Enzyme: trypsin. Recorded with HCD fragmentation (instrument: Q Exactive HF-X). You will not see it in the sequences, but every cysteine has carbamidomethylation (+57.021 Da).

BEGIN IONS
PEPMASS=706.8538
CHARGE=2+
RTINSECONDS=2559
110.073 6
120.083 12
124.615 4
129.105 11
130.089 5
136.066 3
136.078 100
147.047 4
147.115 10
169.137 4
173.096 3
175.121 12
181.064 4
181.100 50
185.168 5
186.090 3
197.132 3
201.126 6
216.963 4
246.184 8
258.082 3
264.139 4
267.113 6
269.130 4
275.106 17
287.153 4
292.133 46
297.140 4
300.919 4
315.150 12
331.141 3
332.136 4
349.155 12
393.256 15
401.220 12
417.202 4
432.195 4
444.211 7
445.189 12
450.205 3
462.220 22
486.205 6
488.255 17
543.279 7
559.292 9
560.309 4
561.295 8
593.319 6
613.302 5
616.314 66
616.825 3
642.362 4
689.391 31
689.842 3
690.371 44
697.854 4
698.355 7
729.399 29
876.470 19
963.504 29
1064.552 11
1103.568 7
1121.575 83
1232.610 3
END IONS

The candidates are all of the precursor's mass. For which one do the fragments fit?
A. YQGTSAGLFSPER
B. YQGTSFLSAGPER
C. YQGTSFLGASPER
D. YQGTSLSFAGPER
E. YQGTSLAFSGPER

(C)
The b and y ions that match come to 10 for A, 11 for B, 13 for C, 9 for D and 9 for E.

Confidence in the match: 0.99
Fragment matches: imm F (120.083); imm Y (136.078); y1 (175.121); internal QG (186.090); a2 (264.139); b2-NH3 (275.106); b2 (292.133); b3-H2O (331.141); b3 (349.155); y3 (401.220); b4-H2O (432.195); b4 (450.205); y4 (488.255); y5 (559.292); y11++ (561.295); y6 (616.314); parent-H2O++ (697.854); parent-H2O++ iso1 (698.355); y7 (729.399); y8 (876.470); y9 (963.504); y10 (1064.552); y11-H2O (1103.568); y11 (1121.575); y12-NH3 (1232.610)